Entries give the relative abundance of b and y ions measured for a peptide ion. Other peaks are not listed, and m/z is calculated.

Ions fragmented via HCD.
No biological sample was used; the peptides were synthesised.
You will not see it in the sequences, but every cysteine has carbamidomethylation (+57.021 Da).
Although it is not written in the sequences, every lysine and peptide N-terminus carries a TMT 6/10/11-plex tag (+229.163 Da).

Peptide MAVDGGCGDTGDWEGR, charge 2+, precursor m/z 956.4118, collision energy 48
175.119 41 y(1)
232.140 75 y(2)
361.211 100 b(1)
432.248 63 b(2)
531.316 14 b(3)
547.262 52 y(4)
646.343 22 b(4)
703.365 5 b(5)
719.311 3 y(6)
760.386 6 b(6)
820.358 10 y(7)
1092.465 2 b(9)
1266.480 1 y(12)

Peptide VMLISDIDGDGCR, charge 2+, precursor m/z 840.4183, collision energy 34
175.119 13 y(1)
329.239 48 b(1)
335.150 2 y(2)
392.171 100 y(3)
460.279 35 b(2)
507.198 2 y(4)
564.219 76 y(5)
573.363 40 b(3)
679.246 3 y(6)
686.447 26 b(4)
773.479 7 b(5)
792.331 32 y(7)
888.506 38 b(6)
907.357 4 y(8)
994.389 15 y(9)
1001.590 8 b(7)
1107.474 11 y(10)
1116.617 26 b(8)
1173.639 2 b(9)
1220.558 9 y(11)
1288.666 16 b(10)
1351.598 12 y(12)
1505.718 2 b(12)

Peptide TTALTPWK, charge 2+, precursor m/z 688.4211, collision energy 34
331.218 23 b(1)
376.276 47 y(1)
432.266 25 b(2)
503.303 57 b(3)
562.355 14 y(2)
616.387 51 b(4)
659.408 100 y(3)
717.434 46 b(5)
760.456 26 y(4)
873.540 9 y(5)
944.577 7 y(6)
1000.567 3 b(7)
1045.624 7 y(7)

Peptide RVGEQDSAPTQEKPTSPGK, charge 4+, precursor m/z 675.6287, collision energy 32
265.679 11 y(3)++
336.206 11 b(4)++
400.235 5 b(5)++
408.245 11 y(6)++
457.748 100 b(6)++
501.264 26 b(7)++
530.350 37 y(3)
536.783 58 b(8)++
543.319 32 y(11)+++
585.309 5 b(9)++
586.874 32 y(7)++
617.382 16 y(4)
629.011 74 b(13)+++
635.833 11 b(10)++
651.395 16 y(8)++
695.044 16 b(15)+++
699.862 11 b(11)++
715.424 11 y(9)++
724.055 21 b(16)+++
764.384 16 b(12)++
765.948 16 y(10)++
814.475 74 y(11)++
815.482 68 y(6)
849.993 11 y(12)++
893.509 37 y(13)++
943.013 11 b(13)++
1072.558 16 b(8)

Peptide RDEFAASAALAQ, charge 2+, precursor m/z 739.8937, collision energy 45
147.076 65 y(1)
218.114 27 y(2)
386.271 13 b(1)
460.245 58 b(6)++
501.298 16 b(2)
503.761 100 b(7)++
539.280 37 b(8)++
574.799 10 b(9)++
630.341 8 b(3)
631.341 2 y(7)
777.409 9 b(4)
848.446 13 b(5)
849.446 3 y(9)
919.484 12 b(6)
1006.516 17 b(7)
1077.553 18 b(8)
1148.590 9 b(9)

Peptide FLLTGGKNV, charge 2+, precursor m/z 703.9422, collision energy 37
377.239 26 b(1)
490.323 23 b(2)
588.381 5 b(7)++
589.387 2 y(3)
603.407 14 b(3)
645.403 7 b(8)++
646.409 8 y(4)
703.430 25 y(5)
704.454 100 b(4)
761.476 3 b(5)
804.478 17 y(6)
818.497 3 b(6)
917.562 11 y(7)
1030.646 9 y(8)

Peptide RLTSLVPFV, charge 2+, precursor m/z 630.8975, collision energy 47
118.086 5 y(1)
265.155 100 y(2)
362.207 25 y(3)
386.271 52 b(1)
400.763 46 b(5)++
450.297 11 b(6)++
498.824 5 b(7)++
499.355 7 b(2)
600.403 15 b(3)
687.435 73 b(4)
800.519 80 b(5)
899.588 21 b(6)

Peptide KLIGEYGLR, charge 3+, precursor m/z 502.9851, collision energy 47
175.119 100 y(1)
288.203 6 y(2)
294.218 44 b(1)++
345.224 15 y(3)
350.760 38 b(2)++
407.302 20 b(3)++
435.812 33 b(4)++
500.334 77 b(5)++
508.288 45 y(4)
581.865 12 b(6)++
587.428 12 b(1)
610.376 11 b(7)++
637.330 4 y(5)
694.352 28 y(6)
700.512 5 b(2)
807.436 12 y(7)
920.520 16 y(8)
999.660 8 b(5)

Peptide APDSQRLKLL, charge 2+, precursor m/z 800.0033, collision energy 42
132.102 4 y(1)
301.207 100 b(1)
442.743 5 b(6)++
513.287 57 b(3)
543.863 38 y(7)++
600.319 8 b(4)
602.444 25 y(3)
649.903 14 y(9)++
677.914 16 b(8)++
715.528 21 y(4)
728.378 8 b(5)
734.456 10 b(9)++
884.479 7 b(6)
997.563 14 b(7)
1086.720 58 y(7)
1298.799 49 y(9)

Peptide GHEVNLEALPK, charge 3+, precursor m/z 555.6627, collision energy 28
237.168 16 y(2)++
277.150 3 b(3)++
293.710 2 y(3)++
326.684 5 b(4)++
376.276 6 y(1)
383.706 44 b(5)++
424.251 3 b(2)
440.248 23 b(6)++
473.328 100 y(2)
504.769 54 b(7)++
540.288 71 b(8)++
553.293 4 b(3)
586.413 10 y(3)
596.830 3 b(9)++
652.362 8 b(4)
657.450 16 y(4)
766.405 6 b(5)
786.492 8 y(5)
879.489 2 b(6)
899.576 1 y(6)
1008.531 1 b(7)
1079.568 4 b(8)
1192.652 2 b(9)

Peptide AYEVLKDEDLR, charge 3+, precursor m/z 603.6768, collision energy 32
175.119 11 y(1)
288.203 73 y(2)
301.207 3 b(1)
403.230 1 y(3)
464.271 2 b(2)
532.273 6 y(4)
559.324 2 y(7)++
581.865 4 b(6)++
593.313 4 b(3)
608.859 1 y(8)++
639.379 16 b(7)++
673.380 1 y(9)++
692.382 3 b(4)
703.900 4 b(8)++
754.912 3 y(10)++
761.414 100 b(9)++
805.466 1 b(5)
817.956 5 b(10)++
1004.557 1 y(6)

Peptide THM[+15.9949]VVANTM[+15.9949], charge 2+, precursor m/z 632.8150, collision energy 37
166.053 55 y(1)
267.101 60 y(2)
331.218 9 b(1)
357.694 100 b(4)++
381.144 5 y(3)
407.228 34 b(5)++
442.747 14 b(6)++
452.181 3 y(4)
468.277 53 b(2)
499.768 6 b(7)++
550.292 4 b(8)++
615.312 53 b(3)
714.381 56 b(4)
813.449 48 b(5)
884.486 23 b(6)
998.529 17 b(7)

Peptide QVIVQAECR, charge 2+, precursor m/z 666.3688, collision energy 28
175.119 56 y(1)
335.150 77 y(2)
358.229 100 b(1)
457.297 69 b(2)
464.192 5 y(3)
535.229 15 y(4)
570.381 67 b(3)
663.288 32 y(5)
669.450 57 b(4)
762.356 42 y(6)
797.508 29 b(5)
868.545 24 b(6)
875.440 53 y(7)
974.509 65 y(8)
997.588 54 b(7)
1157.619 13 b(8)

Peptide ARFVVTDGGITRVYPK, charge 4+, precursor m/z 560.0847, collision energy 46
229.158 52 b(2)++
237.168 13 y(2)++
301.207 13 b(1)
302.692 13 b(3)++
352.226 13 b(4)++
376.276 85 y(1)
401.760 6 b(5)++
446.284 2 y(5)++
452.284 5 b(6)++
457.308 4 b(2)
473.328 100 y(2)
479.275 3 y(11)+++
496.808 3 y(6)++
501.626 6 b(12)+++
509.798 41 b(7)++
534.649 2 b(13)+++
538.309 16 b(8)++
566.819 47 b(9)++
581.861 4 y(8)++
604.377 3 b(3)
610.372 34 y(9)++
623.361 11 b(10)++
636.392 16 y(3)
646.377 2 y(15)+++
667.885 7 y(10)++
673.885 5 b(11)++
703.445 5 b(4)
718.409 11 y(11)++
735.460 6 y(4)
751.936 2 b(12)++
767.943 4 y(12)++
1018.588 5 b(7)
1132.631 8 b(9)